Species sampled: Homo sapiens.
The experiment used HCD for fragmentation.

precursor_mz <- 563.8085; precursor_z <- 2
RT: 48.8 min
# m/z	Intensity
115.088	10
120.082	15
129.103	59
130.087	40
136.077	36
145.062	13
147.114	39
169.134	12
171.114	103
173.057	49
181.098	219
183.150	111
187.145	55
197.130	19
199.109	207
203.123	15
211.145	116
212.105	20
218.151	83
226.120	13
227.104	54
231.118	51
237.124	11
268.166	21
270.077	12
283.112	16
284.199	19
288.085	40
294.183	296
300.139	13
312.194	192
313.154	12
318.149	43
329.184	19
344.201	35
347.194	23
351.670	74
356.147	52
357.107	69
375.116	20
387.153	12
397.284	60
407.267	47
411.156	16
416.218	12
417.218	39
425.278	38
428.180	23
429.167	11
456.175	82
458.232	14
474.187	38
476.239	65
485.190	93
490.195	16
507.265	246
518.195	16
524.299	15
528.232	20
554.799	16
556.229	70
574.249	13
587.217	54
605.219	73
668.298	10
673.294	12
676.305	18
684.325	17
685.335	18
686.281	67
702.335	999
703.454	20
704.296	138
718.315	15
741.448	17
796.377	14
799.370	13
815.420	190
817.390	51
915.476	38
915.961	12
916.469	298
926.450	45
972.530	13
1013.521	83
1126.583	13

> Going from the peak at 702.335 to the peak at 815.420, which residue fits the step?
Observed difference: 113.085. Matching residue: leucine or isoleucine (L/I). Residue mass: 113.084.

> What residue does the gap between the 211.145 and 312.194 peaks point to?
Gap: 101.049 | Match: threonine (T) | Residue mass: 101.048

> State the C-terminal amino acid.
Lysine, i.e. K.

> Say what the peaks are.
y1 at 147.114 | y2 at 218.151 | y3 at 347.194 | y4 at 476.239 | y6 at 702.335 | y6(2+) at 351.670 | y7 at 815.420 | y8 at 916.469 | y9 at 1013.521 | y9(2+) at 507.265 | b2 at 211.145 | b3 at 312.194 | b4 at 425.278 | y1-18 at 129.103 | y1-17 at 130.087 | y3-18 at 329.184 | y4-18 at 458.232 | y6-18 at 684.325 | b3-18 at 294.183 | b4-18 at 407.267 | a2 at 183.150 | a3 at 284.199 | a4 at 397.284 | precursor-18(2+) at 554.799 | internal-PT-28 at 171.114 | internal-PT-18 at 181.098 | internal-PT at 199.109 | internal-PE at 227.104 | internal-PEE at 356.147 | internal-PEEE at 485.190 | internal-PEEEA at 556.229

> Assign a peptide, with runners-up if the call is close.
LPTIPEEEAK 0.99

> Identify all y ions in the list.
y1, y2, y3, y4, y6, y7, y8 and y9.